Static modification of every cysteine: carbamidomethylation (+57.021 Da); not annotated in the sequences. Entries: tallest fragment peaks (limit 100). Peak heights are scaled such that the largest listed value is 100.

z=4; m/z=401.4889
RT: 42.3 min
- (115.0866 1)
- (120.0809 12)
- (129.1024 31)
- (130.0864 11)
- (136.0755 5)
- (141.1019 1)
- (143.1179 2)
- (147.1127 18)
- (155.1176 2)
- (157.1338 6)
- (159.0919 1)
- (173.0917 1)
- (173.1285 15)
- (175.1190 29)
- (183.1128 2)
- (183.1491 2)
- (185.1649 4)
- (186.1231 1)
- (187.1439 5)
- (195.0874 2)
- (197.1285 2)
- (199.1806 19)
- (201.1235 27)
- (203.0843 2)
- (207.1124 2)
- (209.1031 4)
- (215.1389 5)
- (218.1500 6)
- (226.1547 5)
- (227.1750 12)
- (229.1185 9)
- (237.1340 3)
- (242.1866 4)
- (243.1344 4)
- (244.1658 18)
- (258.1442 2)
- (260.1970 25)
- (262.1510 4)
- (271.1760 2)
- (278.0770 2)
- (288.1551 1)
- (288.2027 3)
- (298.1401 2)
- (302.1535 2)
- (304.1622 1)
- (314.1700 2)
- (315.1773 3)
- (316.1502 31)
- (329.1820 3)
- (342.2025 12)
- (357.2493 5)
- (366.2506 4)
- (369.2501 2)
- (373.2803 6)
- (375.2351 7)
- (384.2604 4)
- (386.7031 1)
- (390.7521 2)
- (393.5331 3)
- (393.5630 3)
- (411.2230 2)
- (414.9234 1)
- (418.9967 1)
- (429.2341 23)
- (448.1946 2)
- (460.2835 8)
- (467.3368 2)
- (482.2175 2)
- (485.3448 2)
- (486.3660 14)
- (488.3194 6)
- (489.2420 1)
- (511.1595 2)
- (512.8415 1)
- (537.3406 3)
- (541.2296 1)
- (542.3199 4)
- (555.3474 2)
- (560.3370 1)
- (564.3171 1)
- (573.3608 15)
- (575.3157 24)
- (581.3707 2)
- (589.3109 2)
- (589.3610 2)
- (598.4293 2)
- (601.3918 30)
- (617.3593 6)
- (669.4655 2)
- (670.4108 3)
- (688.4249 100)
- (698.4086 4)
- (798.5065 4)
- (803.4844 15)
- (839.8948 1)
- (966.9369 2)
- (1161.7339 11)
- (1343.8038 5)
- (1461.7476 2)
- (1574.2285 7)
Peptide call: NQQAHIIEALKLPK
Confidence: 90%
Mass error: +0.7 ppm
Backbone bonds with an ion: 9 of 13
Measured neutral mass: 1601.926 Da
Order taken from the database: N1-A4
Matched peaks:
m/z 147.1127: y1
m/z 244.1658: y2
m/z 357.2493: y3
m/z 485.3448: y4
m/z 598.4293: y5
m/z 669.4655: y6
m/z 798.5065: y7
m/z 512.8415: y9++
m/z 1161.7339: y10
m/z 581.3707: y10++
m/z 129.1024: y1-H2O
m/z 130.0864: y1-NH3
m/z 226.1547: y2-H2O
m/z 467.3368: y4-H2O
m/z 390.7521: y7-H2O++
m/z 1343.8038: y12-NH3

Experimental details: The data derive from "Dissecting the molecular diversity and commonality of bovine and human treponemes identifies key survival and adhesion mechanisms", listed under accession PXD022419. Sample details: organism: Treponema phagedenis; material: cell pellet. Protein cleavage by trypsin. Instrument used: Q Exactive.